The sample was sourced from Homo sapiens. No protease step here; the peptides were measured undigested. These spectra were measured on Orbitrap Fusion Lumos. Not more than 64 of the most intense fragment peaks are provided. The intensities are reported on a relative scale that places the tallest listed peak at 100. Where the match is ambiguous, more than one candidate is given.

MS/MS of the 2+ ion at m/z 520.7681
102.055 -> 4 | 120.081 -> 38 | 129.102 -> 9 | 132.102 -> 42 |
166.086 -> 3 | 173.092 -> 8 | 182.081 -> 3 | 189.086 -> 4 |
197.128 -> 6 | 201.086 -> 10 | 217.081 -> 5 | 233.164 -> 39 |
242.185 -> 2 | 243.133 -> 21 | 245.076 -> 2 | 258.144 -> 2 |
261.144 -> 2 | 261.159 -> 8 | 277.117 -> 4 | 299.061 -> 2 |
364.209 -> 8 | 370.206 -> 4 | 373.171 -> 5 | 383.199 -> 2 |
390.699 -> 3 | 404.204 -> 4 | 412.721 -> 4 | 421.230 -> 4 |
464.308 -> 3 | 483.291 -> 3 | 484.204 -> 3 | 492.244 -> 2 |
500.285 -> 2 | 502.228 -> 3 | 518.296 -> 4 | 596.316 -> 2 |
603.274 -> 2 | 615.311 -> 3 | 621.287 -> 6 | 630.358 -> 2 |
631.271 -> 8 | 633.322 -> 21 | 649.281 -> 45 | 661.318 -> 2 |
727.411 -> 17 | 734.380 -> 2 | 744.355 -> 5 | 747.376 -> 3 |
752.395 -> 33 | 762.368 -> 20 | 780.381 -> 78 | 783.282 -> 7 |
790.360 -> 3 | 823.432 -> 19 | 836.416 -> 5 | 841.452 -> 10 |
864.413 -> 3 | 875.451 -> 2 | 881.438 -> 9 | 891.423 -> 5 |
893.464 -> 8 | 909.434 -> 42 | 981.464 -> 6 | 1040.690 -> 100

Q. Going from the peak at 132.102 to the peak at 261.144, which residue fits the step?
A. Taking the difference yields 129.042, in agreement with glutamate (E), residue mass 129.043.

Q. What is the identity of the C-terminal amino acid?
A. Leucine or isoleucine, i.e. L/I.

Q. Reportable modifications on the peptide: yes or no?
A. No modification to report.

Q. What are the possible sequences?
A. FIKEDFEL - 0.99

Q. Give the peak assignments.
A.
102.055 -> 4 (immonium E) | 120.081 -> 38 (immonium F) | 129.102 -> 9 (unassigned) | 132.102 -> 42 (y1) |
166.086 -> 3 (unassigned) | 173.092 -> 8 (unassigned) | 182.081 -> 3 (unassigned) | 189.086 -> 4 (unassigned) |
197.128 -> 6 (unassigned) | 201.086 -> 10 (unassigned) | 217.081 -> 5 (int. ED-CO) | 233.164 -> 39 (a2) |
242.185 -> 2 (int. IK) | 243.133 -> 21 (y2-H2O) | 245.076 -> 2 (int. ED) | 258.144 -> 2 (int. KE) |
261.144 -> 2 (y2) | 261.159 -> 8 (b2) | 277.117 -> 4 (int. FE) | 299.061 -> 2 (unassigned) |
364.209 -> 8 (unassigned) | 370.206 -> 4 (unassigned) | 373.171 -> 5 (int. KED) | 383.199 -> 2 (unassigned) |
390.699 -> 3 (b6 2+) | 404.204 -> 4 (unassigned) | 412.721 -> 4 (unassigned) | 421.230 -> 4 (unassigned) |
464.308 -> 3 (unassigned) | 483.291 -> 3 (unassigned) | 484.204 -> 3 (unassigned) | 492.244 -> 2 (unassigned) |
500.285 -> 2 (b4-H2O) | 502.228 -> 3 (unassigned) | 518.296 -> 4 (b4) | 596.316 -> 2 (unassigned) |
603.274 -> 2 (unassigned) | 615.311 -> 3 (b5-H2O) | 621.287 -> 6 (unassigned) | 630.358 -> 2 (unassigned) |
631.271 -> 8 (unassigned) | 633.322 -> 21 (b5) | 649.281 -> 45 (unassigned) | 661.318 -> 2 (unassigned) |
727.411 -> 17 (unassigned) | 734.380 -> 2 (unassigned) | 744.355 -> 5 (unassigned) | 747.376 -> 3 (unassigned) |
752.395 -> 33 (unassigned) | 762.368 -> 20 (unassigned) | 780.381 -> 78 (unassigned) | 783.282 -> 7 (unassigned) |
790.360 -> 3 (unassigned) | 823.432 -> 19 (unassigned) | 836.416 -> 5 (unassigned) | 841.452 -> 10 (unassigned) |
864.413 -> 3 (unassigned) | 875.451 -> 2 (y7-H2O) | 881.438 -> 9 (a7) | 891.423 -> 5 (b7-H2O) |
893.464 -> 8 (y7) | 909.434 -> 42 (b7) | 981.464 -> 6 (unassigned) | 1040.690 -> 100 (unassigned)

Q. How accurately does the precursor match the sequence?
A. Taking 520.7686 as the calculated m/z, the error equals -0.9 ppm.